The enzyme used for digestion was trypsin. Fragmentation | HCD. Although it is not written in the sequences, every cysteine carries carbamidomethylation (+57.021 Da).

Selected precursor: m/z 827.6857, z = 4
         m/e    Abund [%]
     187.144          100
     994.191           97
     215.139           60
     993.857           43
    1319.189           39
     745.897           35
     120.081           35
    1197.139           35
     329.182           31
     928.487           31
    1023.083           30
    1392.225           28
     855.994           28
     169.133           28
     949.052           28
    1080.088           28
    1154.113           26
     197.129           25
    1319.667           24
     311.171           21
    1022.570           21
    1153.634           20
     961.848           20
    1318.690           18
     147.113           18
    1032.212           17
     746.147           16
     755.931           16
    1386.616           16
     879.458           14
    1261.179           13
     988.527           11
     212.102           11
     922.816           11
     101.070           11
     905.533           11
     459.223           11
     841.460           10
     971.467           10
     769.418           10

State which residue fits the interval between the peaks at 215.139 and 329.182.
That is a gap of 114.043, so it matches asparagine (N) (residue mass 114.043).

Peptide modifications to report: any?
None.

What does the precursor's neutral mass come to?
That works out to 3306.714 Da: (m/z − 1.00728) × 4.

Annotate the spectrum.
- 147.11: y1 +K
- 755.93: y13^2
- 855.99: y15^2 +SL
- 905.53: y16^2 +V
- 949.05: y17^2 +S
- 1022.57: y18^2 +F
- 1080.09: y19^2 +D
- 1153.63: y20^2 +F
- 769.42: y20^3
- 1197.14: y21^2 +S
- 1261.18: y22^2 +Q
- 1318.69: y23^2 +D
- 879.46: y23^3
- 1392.23: y24^2 +F
- 928.49: y24^3
- 993.86: y26^3 +PV
- 215.14: b2 +TL
- 329.18: b3 +N
- 197.13: b2-18
- 311.17: b3-18
- 187.14: a2
- 212.10: int(NP)
- 459.22: int(PVFD)
- 101.07: Q immonium
- 120.08: F immonium
- 994.19: y26^3 iso1
- 1319.19: y23^2 iso1

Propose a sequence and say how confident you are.
* TLNPVFDQSFDFSVSLPEVQRRTLDVAVK 99%

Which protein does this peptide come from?
Extended synaptotagmin-2 (ESYT2, A0FGR8), residues 847 to 875.